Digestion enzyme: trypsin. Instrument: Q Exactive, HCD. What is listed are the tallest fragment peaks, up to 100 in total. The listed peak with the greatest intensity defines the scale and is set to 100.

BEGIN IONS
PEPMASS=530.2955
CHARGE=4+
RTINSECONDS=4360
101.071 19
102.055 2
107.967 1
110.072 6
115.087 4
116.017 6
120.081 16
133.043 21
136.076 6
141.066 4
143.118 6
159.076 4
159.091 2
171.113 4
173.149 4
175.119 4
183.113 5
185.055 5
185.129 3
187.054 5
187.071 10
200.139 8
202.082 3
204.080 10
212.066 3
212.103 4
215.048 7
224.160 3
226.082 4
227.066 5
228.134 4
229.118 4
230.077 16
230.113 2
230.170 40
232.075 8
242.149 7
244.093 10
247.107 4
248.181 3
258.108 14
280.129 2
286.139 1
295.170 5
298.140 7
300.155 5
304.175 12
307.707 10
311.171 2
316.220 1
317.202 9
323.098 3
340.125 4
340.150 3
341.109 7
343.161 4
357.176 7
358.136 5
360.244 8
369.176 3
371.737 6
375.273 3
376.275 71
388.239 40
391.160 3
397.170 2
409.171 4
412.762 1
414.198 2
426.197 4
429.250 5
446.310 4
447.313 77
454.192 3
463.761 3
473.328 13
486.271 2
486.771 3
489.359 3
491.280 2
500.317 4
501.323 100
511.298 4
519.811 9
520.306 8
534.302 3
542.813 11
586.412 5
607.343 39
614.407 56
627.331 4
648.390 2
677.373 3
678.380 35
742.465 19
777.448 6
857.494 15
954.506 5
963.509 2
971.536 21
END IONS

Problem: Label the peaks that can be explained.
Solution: y1 (376.275) | y2 (447.313) | y2^2+ (224.160) | y3 (607.343) | y3^2+ (304.175) | y4 (678.380) | y5 (777.448) | y7 (963.509) | b1 (317.202) | b2 (388.239) | b3 (501.323) | b4 (614.407) | b5 (742.465) | b6 (857.494) | b7 (971.536) | b7-NH3 (954.506) | a2 (360.244) | a3 (473.328) | a4 (586.412) | int. AV-CO (143.118) | int. AD-CO (159.076) | int. AV (171.113) | int. AL (185.129) | int. AD (187.071) | int. NI-CO (200.139) | int. DN-CO (202.082) | int. AC[Carbamidomethyl]-CO (204.080) | int. NI (228.134) | int. DN (230.077) | int. AC[Carbamidomethyl] (232.075) | int. LQ (242.149) | int. QD (244.093) | int. ADA (258.108) | int. DAV (286.139) | int. IAD (300.155) | int. DNI (343.161) | int. LQD (357.176) | int. QDN (358.136) | int. DNIA (414.198) | Imm-Q (101.071) | Imm-C(cam) (133.043) | intact tag (230.170)

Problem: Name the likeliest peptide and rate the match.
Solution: [TMT6plex]-SALLQDNIADAVAC[Carbamidomethyl]AK[TMT6plex] (very high, 99%)

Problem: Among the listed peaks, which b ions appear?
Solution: b1, b2, b3, b4, b5, b6 and b7.